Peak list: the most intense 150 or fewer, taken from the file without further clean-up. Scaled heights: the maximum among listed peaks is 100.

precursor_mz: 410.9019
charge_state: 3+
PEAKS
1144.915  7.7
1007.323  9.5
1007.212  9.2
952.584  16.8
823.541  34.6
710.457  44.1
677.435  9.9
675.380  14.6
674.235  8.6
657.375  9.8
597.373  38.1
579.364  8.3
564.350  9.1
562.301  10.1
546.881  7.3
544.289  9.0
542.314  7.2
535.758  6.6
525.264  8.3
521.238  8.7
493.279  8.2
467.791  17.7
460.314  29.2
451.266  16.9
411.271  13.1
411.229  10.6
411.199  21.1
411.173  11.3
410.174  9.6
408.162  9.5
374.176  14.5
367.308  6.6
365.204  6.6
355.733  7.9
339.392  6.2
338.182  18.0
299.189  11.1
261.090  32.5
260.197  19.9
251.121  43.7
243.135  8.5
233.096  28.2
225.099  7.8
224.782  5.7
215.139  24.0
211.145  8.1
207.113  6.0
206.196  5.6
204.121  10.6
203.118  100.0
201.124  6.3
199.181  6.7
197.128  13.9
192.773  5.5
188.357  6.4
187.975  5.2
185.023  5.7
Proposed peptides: {"FMELLHSIIK": "secure, 99%"}
Mods: none
Theoretical neutral mass: 1229.6842 Da
Mass error: -0.3 ppm
Intensity explained: 42%
Bonds covered: 7 of 9
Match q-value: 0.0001
Measured neutral mass: 1229.684 Da
Stretches of unproven order: S7-I8, I9-K10
Matched peaks: y6 = 710.457; a2 = 251.121; y5 = 597.373; y7 = 823.541; y4 = 460.314; y2 = 260.197; internal-LHS = 338.182; y8-H2O++ = 467.791; internal-LLHS = 451.266; y8 = 952.584; internal-MEL = 374.176; y5++ = 299.189; b3 = 408.162; b4 = 521.238; y5-H2O = 579.364; internal-ELLH = 493.279; y6++ = 355.733; y9++ = 542.314

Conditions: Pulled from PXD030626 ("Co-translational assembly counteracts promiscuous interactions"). Taxon: Saccharomyces cerevisiae. Recorded for this sample: material: affinity pull-down eluate. The enzyme used for digestion was trypsin. The peptides were measured on Orbitrap Fusion Lumos. The software merged each recognised isotope cluster into one peak at charge 1.